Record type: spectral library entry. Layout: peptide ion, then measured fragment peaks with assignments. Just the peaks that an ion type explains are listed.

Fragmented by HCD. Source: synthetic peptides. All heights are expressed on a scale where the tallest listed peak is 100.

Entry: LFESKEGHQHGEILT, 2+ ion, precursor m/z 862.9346
110.071 11 imm. H
120.080 23 imm. F
233.166 67 a2
261.160 50 b2
300.155 12 int GEI
390.204 15 b3
597.291 12 b10^2
616.789 13 b11-18^2
625.808 10 b11^2
669.360 15 y6
681.318 21 b12-18^2
690.322 100 b12^2
716.365 9 b6-18
723.855 14 y13-18^2
724.348 17 y13-17^2
732.865 44 y13^2
737.858 13 b13-18^2
746.861 81 b13^2
794.891 12 b14-17^2
803.403 32 b14^2
854.431 23 prec-17^2
991.480 12 y9
1056.502 16 b9
1103.527 12 y10-17
1120.523 19 y10
1232.581 15 b11-18
1248.632 12 y11
P(correct): 99%

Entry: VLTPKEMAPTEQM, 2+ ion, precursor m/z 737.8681
150.059 15 y1
185.165 61 a2
199.108 6 int TP
213.160 93 b2
215.139 7 int LT
226.155 7 int PK
240.098 19 int EQ-18
258.109 10 int EQ
260.107 56 y2-18
261.090 48 y2-17
278.117 61 y2
310.139 10 int PTE-18
314.208 53 b3
328.151 12 int PTE
389.149 10 y3-18
390.133 13 y3-17
407.159 9 y3
456.209 32 int PTEQ
486.239 7 int PKEM
525.787 8 b10-18^2
557.274 68 int PKEMA
581.269 29 y10^2
588.233 17 y5-17
590.309 23 b11-18^2
599.318 13 b11^2
605.261 100 y5
623.279 9 y11-17^2
631.793 15 y11^2
654.337 22 b12-18^2
668.403 7 b6
676.296 18 y6
728.865 8 prec-18^2
799.440 19 b7
852.467 20 b8-18
870.477 93 b8
1050.568 10 b10-18
1068.577 18 b10
1144.507 8 y10-17
1161.531 46 y10
1179.609 11 b11-18
1197.621 38 b11
1262.579 23 y11
P(correct): 99%

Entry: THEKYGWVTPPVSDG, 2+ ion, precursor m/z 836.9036
203.067 2 int SD
239.114 13 b2
278.098 3 y3
294.181 7 int PPV
368.154 7 b3
381.214 3 int PPVS
395.230 2 int VTPP
474.219 11 y5
496.243 10 b4
553.259 2 y6-18
571.272 100 y6
600.295 4 b10^2
641.305 2 b5-18
648.826 5 b11^2
653.336 2 y12^2
659.313 4 b5
672.319 15 y7
689.351 3 b12-18^2
698.355 13 b12^2
716.338 3 b6
732.865 2 b13-18^2
741.873 5 b13^2
786.384 2 y14^2
799.382 5 b14^2
827.899 6 prec-18^2
828.397 10 prec-17^2
902.417 5 b7
973.484 2 a8
1001.485 18 b8
1074.538 2 a9
1084.520 12 b9-18
1102.532 48 b9
1199.588 2 b10
1305.662 2 y12
1306.666 3 y12 isotope
1395.716 2 b12
1434.698 4 y13
P(correct): 99%

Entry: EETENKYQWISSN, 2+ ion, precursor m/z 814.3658
133.061 85 y1
159.092 53 imm. W
175.072 20 int SS
202.082 12 y2-18
203.066 23 y2-17
220.093 68 y2
231.097 22 a2
241.081 10 b2-18
259.092 23 b2
272.176 13 int WI-28
289.115 24 y3-18
290.097 10 y3-17
300.171 12 int WI
307.125 100 y3
342.129 13 b3-18
387.203 8 int WIS
403.181 7 y4-17
420.210 27 y4
471.170 8 b4-18
478.208 8 int YQW
589.265 8 y5-17
595.759 17 b9-18^2
596.255 18 b9-17^2
604.766 33 b9^2
606.291 28 y5
661.310 8 b10^2
695.818 9 b11-18^2
696.313 10 b11-17^2
704.827 8 b11^2
731.319 12 b6
876.374 14 b7-18
894.384 16 b7
1004.432 30 b8-18
1022.443 52 b8
1139.545 10 y9
1190.513 23 b9-18
1208.521 44 b9
1268.585 7 y10
1303.607 14 b10-18
1304.587 19 b10-17
1321.604 43 b10
1369.637 7 y11
1408.642 11 b11
P(correct): 99%

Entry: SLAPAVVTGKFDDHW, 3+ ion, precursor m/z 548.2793
141.102 4 int AP-28
159.092 1 imm. W
169.097 9 int AP
173.129 83 a2
201.123 63 b2
205.097 2 y1
240.134 4 int APA
268.166 9 int PAV
272.161 17 b3
339.203 5 int APAV
342.155 4 y2
367.235 4 int PAVV
457.183 4 y3
457.895 42 y12^3
468.283 2 int PAVVT
481.574 11 y13^3
503.224 2 y8^2
539.323 2 b6
542.275 1 prec-18^3
552.757 3 y9^2
572.212 1 y4
602.294 9 y10^2
637.812 12 y11^2
677.334 5 y12-18^2
677.833 5 y12-18^2 isotope
686.339 100 y12^2
712.852 6 y13-18^2
719.279 4 y5
721.857 91 y13^2
847.375 1 y6
904.396 6 y7
1005.444 10 y8
1104.511 9 y9
1203.571 2 y10
1274.615 2 y11
P(correct): 99%

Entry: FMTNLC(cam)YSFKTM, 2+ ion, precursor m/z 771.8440
120.081 45 imm. F
150.059 12 y1
216.097 17 int TN
251.120 100 a2
276.170 16 int FK
279.116 50 b2
329.183 13 int TNL
379.202 37 y3
380.160 19 b3
494.206 11 b4
526.267 23 y4
579.292 11 a5
590.266 12 b5-17
607.295 23 b5
613.303 49 y5
624.285 10 y10-17^2
632.792 11 y10^2
776.365 25 y6
936.394 63 y7
1049.478 28 y8
1163.526 25 y9
1247.546 10 y10-17
1264.571 79 y10
P(correct): 99%